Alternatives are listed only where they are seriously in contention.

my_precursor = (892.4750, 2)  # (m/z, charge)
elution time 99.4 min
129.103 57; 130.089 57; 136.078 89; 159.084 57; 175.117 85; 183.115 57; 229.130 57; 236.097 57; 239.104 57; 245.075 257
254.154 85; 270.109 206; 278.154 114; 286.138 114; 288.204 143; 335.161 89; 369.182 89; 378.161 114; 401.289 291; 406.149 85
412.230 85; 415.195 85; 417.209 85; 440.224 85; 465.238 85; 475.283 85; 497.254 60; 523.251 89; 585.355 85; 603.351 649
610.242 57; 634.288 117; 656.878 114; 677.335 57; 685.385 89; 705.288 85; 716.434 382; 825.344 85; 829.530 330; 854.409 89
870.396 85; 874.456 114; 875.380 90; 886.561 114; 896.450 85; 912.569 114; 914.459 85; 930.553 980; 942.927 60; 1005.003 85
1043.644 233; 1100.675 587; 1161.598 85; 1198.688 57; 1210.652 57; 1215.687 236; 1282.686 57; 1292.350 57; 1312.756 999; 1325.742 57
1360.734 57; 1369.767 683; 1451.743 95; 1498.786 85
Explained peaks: 175.12 is y1, 288.20 is y2, 401.29 is y3, 603.35 is y5, 716.43 is y6, 829.53 is y7, 930.55 is y8, 1043.64 is y9, 1100.68 is y10, 1215.69 is y11, 1312.76 is y12, 656.88 is y12^2+, 1369.77 is y13, 685.39 is y13^2+, 1498.79 is y14, 286.14 is b3, 912.57 is y8-H2O, 1198.69 is y11-NH3, 245.08 is internal DE, 270.11 is internal GPD
Match: GIDEGPDGLTLISDIIR
Probability correct: 99%
Lower-ranked matches: n/a
Mods: none
Molecular formula: C77H130N20O28
Share of listed intensity explained: 66%
Backbone bonds with an ion: 13 of 16
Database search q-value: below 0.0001
Neutral mass: 1782.935 Da

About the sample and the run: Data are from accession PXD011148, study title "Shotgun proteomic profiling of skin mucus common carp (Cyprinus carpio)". The sample was taken from Cyprinus carpio. Experimental condition: material: skin mucus; treatment: non-exposed control; group: non-exposed control. The digestion used trypsin. The peptides were measured on TripleTOF 5600.